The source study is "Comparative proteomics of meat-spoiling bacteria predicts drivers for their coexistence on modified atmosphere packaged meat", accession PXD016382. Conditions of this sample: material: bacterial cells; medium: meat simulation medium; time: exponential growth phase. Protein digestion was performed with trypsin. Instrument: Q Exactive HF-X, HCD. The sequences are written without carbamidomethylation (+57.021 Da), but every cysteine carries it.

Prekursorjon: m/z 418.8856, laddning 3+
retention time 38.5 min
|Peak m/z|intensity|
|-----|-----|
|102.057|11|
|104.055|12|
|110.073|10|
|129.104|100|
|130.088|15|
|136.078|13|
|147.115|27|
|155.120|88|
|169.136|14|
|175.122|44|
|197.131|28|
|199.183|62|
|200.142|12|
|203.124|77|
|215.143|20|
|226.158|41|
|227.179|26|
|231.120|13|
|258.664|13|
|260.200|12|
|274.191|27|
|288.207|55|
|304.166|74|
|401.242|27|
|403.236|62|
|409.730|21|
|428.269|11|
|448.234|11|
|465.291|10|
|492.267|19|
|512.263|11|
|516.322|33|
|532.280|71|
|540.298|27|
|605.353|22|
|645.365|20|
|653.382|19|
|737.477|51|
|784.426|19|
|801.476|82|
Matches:
- VNEQMLHDLR: 0.99
Modifications: none; Chemical formula: C52H87N17O17S; Theoretical neutral mass: 1253.6187 Da; Mass error: +13.0 ppm; Explained intensity: 21%; Protein's organism: Brochothrix thermosphacta; Precursor neutral mass: 1253.635 Da; Order taken from the database: V1-Q4
Ion assignments: 102.057 -> immonium E | 104.055 -> immonium M | 110.073 -> immonium H | 175.122 -> y1 | 288.207 -> y2 | 403.236 -> y3 | 448.234 -> y7-NH3++ | 512.263 -> y8-H2O++ | 540.298 -> y4 | 653.382 -> y5 | 784.426 -> y6